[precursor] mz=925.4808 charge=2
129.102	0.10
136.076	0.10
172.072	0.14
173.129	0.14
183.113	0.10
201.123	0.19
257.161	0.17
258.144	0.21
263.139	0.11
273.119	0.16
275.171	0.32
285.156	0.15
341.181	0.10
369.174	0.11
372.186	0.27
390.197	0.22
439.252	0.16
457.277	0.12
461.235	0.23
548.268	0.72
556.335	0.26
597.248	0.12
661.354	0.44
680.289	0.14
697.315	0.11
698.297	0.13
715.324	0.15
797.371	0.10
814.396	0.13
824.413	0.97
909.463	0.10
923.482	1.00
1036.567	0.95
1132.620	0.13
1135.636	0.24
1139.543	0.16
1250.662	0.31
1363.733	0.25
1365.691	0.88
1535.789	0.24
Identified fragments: 275.171: y2 +QK, 390.197: y3 +D, 461.235: y4 +A, 548.268: y5 +S, 661.354: y6 +L, 824.413: y7 +Y, 923.482: y8 +V, 1036.567: y9 +I, 1135.636: y10 +V, 1250.662: y11 +D, 1365.691: y12 +D, 1535.789: y14 +GL, 201.123: b2 +VT, 372.186: b4 +NG, 715.324: b7 +LDD, 814.396: b8 +V, 129.102: y1-H2O, 257.161: y2-H2O, 258.144: y2-NH3, 183.113: b2-H2O, 697.315: b7-H2O, 698.297: b7-NH3, 797.371: b8-NH3, 909.463: b9-H2O, 173.129: a2, 172.072: internal-NG, 263.139: internal-VY, 273.119: internal-TNG, 285.156: internal-NGL, 136.076: imm. Y
Candidate peptides: {"VTNGLDDVIVYLSADQK": "99%"}
Formula: C81H132N20O29
Calculated mass: 1848.9469 Da
Error: +0.1 ppm
Matched intensity: 85%
Backbone bonds with an ion: 14 of 16
Protein: RRM domain-containing protein (NEMVEDRAFT_v1g209974, A7SC28)

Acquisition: This one is from Nematostella vectensis. The protease here was trypsin. The mass spectrometer was Q Exactive. These are deconvoluted peaks, so an ion of higher charge, the precursor included, can appear at its 1+ m/z.